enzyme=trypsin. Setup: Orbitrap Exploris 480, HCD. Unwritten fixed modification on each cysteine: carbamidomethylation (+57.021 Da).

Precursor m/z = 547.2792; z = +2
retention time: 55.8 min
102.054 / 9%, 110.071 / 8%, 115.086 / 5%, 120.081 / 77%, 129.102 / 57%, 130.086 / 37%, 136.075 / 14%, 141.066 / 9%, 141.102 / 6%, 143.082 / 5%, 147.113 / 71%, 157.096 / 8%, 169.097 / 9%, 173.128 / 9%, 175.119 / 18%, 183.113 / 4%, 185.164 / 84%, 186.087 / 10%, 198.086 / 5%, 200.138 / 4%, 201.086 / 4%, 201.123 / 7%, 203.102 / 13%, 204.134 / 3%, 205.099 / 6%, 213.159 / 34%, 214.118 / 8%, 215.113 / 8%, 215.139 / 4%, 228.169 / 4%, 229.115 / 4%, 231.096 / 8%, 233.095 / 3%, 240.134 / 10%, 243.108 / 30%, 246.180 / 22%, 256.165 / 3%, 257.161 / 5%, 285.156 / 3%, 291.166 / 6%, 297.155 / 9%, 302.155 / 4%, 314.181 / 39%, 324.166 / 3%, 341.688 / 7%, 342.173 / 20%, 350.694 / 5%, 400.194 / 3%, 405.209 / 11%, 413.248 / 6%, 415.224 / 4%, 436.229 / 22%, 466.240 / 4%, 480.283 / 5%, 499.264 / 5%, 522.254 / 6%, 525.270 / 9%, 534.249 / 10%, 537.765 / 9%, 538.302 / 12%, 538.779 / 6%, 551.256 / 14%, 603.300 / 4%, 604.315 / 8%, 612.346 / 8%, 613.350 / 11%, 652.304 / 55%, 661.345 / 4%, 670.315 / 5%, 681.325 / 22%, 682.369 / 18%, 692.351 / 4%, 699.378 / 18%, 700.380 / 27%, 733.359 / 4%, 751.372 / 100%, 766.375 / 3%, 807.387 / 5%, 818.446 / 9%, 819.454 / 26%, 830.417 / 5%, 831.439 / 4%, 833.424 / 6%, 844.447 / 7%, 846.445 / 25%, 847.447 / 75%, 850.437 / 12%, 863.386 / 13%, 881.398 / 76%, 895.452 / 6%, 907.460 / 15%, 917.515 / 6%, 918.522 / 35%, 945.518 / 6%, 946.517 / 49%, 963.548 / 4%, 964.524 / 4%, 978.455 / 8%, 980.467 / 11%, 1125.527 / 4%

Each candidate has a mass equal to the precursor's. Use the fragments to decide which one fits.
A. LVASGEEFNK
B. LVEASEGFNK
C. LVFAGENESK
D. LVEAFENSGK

D

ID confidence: high
Ion assignments:
| m/z | ion |
|---|---|
| 147.113 | y1 |
| 204.134 | y2 |
| 291.166 | y3 |
| 405.209 | y4 |
| 534.249 | y5 |
| 681.325 | y6 |
| 881.398 | y8 |
| 980.467 | y9 |
| 213.159 | b2 |
| 129.102 | y1-H2O |
| 130.086 | y1-NH3 |
| 863.386 | y8-H2O |
| 185.164 | a2 |
| 102.054 | imm(E) |
| 120.081 | imm(F) |
Likely also present: GGAGVVTDGGFR/2 at m/z 546.78, with y1 175.119, b3 186.087, b4 243.108, y4 436.229, y5 551.256, y6 652.304, y7 751.372, y8 850.437, y9 907.460